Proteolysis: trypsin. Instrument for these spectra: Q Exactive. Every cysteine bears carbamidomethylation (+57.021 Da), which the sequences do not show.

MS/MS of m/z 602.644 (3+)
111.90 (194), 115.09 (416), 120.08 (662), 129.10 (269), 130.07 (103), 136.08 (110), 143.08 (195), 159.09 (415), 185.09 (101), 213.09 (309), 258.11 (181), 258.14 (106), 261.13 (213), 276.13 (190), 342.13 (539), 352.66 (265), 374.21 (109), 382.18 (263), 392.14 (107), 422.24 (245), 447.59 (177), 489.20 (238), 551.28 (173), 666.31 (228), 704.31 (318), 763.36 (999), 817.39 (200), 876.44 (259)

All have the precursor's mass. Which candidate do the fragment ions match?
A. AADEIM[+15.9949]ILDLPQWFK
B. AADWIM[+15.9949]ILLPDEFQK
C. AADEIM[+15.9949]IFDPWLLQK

B; AADWIM[+15.9949]ILLPDEFQK. Matches among the b and y ions: 2 for A, 10 for B and 2 for C.

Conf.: almost certain
Peak identities:
m/z 115.09: a(2)
m/z 120.08: F immonium
m/z 129.10: y(1)-H2O
m/z 143.08: b(2)
m/z 159.09: W immonium
m/z 185.09: PD-CO internal
m/z 213.09: PD internal
m/z 258.11: b(3)
m/z 258.14: y(2)-NH3
m/z 261.13: IM[+15.9949] internal
m/z 276.13: FQ internal
m/z 342.13: PDE internal
m/z 374.21: IM[+15.9949]I internal
m/z 382.18: y(6)^2
m/z 392.14: DEF internal
m/z 422.24: y(3)
m/z 489.20: PDEF internal
m/z 551.28: y(4)
m/z 666.31: y(5)
m/z 704.31: b(6)
m/z 763.36: y(6)
m/z 817.39: b(7)
m/z 876.44: y(7)